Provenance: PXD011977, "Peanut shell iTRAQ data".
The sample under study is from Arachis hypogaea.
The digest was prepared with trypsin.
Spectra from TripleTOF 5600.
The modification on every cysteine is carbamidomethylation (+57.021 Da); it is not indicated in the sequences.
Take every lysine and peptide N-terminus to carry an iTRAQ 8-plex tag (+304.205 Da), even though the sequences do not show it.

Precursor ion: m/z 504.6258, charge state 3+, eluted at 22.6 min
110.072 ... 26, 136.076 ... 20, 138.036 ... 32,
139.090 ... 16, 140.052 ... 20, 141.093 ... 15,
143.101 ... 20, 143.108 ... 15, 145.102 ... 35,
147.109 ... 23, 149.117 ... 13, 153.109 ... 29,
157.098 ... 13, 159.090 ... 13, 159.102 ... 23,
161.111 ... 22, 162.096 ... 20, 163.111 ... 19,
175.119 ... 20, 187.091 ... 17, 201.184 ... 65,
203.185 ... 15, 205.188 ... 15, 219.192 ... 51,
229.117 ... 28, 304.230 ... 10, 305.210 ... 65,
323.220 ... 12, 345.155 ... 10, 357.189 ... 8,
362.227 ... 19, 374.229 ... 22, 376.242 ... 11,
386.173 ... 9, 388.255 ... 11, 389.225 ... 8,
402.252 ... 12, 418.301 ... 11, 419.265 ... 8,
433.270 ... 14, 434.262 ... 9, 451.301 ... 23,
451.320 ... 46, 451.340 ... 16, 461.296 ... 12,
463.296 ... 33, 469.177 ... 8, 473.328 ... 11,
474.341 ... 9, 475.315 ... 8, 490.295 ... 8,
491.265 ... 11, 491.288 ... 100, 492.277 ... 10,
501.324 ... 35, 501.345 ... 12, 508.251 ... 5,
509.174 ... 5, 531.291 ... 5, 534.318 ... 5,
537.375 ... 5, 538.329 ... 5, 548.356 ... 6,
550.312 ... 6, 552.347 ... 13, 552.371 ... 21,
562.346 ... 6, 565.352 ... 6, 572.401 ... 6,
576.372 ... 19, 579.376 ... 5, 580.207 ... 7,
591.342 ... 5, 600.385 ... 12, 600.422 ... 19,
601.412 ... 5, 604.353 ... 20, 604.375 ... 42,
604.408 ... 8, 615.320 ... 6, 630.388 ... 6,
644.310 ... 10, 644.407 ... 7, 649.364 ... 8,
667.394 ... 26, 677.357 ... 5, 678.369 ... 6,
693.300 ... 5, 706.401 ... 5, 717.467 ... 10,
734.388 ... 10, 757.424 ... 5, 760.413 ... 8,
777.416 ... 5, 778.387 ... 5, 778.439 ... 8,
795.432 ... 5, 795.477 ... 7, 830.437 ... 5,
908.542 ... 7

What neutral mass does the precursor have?
Neutral mass: 1510.856 Da; formula: (m/z − 1.00728) × 3.

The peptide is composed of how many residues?
7 residues.

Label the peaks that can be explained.
immonium W 159.090
y4-H2O++ 389.225
y1 451.320
a1 463.296
b1 491.288
y2 552.371
a2 576.372
b2 604.375
y3 667.394
b3 717.467
y4-NH3 778.439
y5 908.542

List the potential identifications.
WILQDTK
Confidence in the match: 99%